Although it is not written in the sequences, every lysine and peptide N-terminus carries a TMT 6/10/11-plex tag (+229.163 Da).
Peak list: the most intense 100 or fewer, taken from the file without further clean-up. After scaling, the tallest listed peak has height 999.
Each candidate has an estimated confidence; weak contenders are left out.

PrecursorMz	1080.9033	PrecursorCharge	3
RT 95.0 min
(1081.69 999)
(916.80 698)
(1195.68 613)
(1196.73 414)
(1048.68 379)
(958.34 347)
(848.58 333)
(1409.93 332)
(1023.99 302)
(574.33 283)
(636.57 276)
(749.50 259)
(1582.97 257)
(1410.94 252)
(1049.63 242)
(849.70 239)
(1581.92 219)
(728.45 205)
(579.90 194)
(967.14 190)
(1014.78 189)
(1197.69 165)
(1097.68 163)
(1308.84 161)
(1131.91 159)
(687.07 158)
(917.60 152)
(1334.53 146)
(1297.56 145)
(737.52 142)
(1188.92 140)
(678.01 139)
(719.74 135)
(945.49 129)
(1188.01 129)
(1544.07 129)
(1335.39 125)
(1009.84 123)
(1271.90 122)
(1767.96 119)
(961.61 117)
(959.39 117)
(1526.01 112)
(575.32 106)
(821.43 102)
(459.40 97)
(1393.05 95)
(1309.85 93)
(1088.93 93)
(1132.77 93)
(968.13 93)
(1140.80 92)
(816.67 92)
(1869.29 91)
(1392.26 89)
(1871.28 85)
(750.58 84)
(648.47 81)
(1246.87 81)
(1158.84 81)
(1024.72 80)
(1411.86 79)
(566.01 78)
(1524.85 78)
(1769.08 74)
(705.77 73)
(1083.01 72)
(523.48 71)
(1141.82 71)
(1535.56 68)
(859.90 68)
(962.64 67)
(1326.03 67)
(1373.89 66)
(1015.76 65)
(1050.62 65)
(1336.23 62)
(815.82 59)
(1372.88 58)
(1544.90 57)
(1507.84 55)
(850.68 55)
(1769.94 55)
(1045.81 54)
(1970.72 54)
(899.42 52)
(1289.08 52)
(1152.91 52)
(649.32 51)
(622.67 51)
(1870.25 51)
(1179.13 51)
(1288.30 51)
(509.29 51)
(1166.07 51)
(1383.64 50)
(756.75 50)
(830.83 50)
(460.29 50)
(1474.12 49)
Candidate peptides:
1. NDDKNILTTWGDTIFSIVTGGEETR (prob. 90%)
Mods: only the fixed ones | Molecular formula: C136[13C]8H228N34[15N]2O48 | Monoisotopic mass: 3239.6716 Da | Precursor error: +5.1 ppm | Intensity explained: 60% | Residues the ladder does not order: N1-D2, K4-N5, G21-R25
Assignments: 916.80 = b12++, 1195.68 = y11, 1196.73 = y11 isotope, 1048.68 = y10, 958.34 = b13-H2O++, 848.58 = y8, 1409.93 = y13, 1023.99 = b14++, 574.33 = b3, 636.57 = b7++, 749.50 = y7, 1582.97 = y15 isotope, 1410.94 = y13 isotope, 1049.63 = y10 isotope, 1581.92 = y15, 579.90 = b6++, 967.14 = b13++, 1014.78 = b14-H2O++, 1308.84 = y12, 1131.91 = b16-H2O++, 687.07 = b8++, 1334.53 = y22++, 1297.56 = b19++, 737.52 = b9++, 1271.90 = b7, 1767.96 = y16, 961.61 = y9, 575.32 = b3 isotope, 459.40 = b2, 1309.85 = y12 isotope, 1140.80 = b6-H2O or b16++, 750.58 = y7 isotope, 648.47 = y6, 1246.87 = b18++, 1158.84 = b6, 1524.85 = y14, 1769.08 = y16 isotope, 705.77 = y13++, 523.48 = b5++, 962.64 = y9 isotope, 1326.03 = b20++, 1372.88 = b8, 1507.84 = y14-NH3, 1045.81 = b5, 1288.30 = b19-H2O++, 830.83 = b10++, 1474.12 = b9

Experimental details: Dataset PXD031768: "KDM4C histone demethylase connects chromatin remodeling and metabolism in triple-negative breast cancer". The origin of the sample is Homo sapiens. Conditions of this sample: extract: KDM4C chromatin immunoprecipitation (RIME). Protease for the digest: trypsin. Setup: LTQ Orbitrap Velos, CID. Expect fragment mass errors of up to 0.5 m/z.